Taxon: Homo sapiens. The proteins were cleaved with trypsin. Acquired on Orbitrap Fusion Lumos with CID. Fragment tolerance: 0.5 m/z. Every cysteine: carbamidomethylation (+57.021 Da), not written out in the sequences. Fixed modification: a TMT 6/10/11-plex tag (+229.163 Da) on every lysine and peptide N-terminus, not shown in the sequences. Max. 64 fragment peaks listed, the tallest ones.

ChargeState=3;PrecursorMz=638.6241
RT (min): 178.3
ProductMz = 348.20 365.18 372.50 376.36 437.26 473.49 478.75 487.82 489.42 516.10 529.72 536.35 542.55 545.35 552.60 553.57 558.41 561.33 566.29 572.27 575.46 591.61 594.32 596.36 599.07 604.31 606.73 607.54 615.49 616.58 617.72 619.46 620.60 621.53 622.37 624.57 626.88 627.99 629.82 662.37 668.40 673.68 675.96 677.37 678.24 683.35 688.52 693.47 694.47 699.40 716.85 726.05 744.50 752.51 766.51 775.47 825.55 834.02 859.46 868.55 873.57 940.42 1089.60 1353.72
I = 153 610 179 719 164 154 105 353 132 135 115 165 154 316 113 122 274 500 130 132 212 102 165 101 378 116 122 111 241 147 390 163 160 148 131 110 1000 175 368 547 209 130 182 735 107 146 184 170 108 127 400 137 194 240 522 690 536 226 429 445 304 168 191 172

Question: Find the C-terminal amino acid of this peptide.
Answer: Cysteine, C.

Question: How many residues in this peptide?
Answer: 14 residues long.

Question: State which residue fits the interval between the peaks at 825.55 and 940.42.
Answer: Taking the difference yields 114.87, in agreement with aspartate (D), residue mass 115.03.

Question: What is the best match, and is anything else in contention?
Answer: AAWGEETDYTPVWC (confident)

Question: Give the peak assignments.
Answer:
mz,ion
365.18,y_2
487.82,b_7(2+)
536.35,b_8-H2O(2+)
545.35,b_8(2+)
558.41,b_3
561.33,y_4
615.49,b_4
626.88,b_9(2+)
662.37,y_5
668.40,b_10-H2O(2+)
677.37,b_10(2+)
716.85,b_11-H2O(2+)
726.05,b_11(2+)
744.50,b_5
766.51,b_12-H2O(2+)
775.47,b_12(2+)
825.55,y_6
859.46,b_13-H2O(2+)
868.55,b_13(2+)
873.57,b_6
940.42,y_7
1089.60,b_8
1353.72,b_10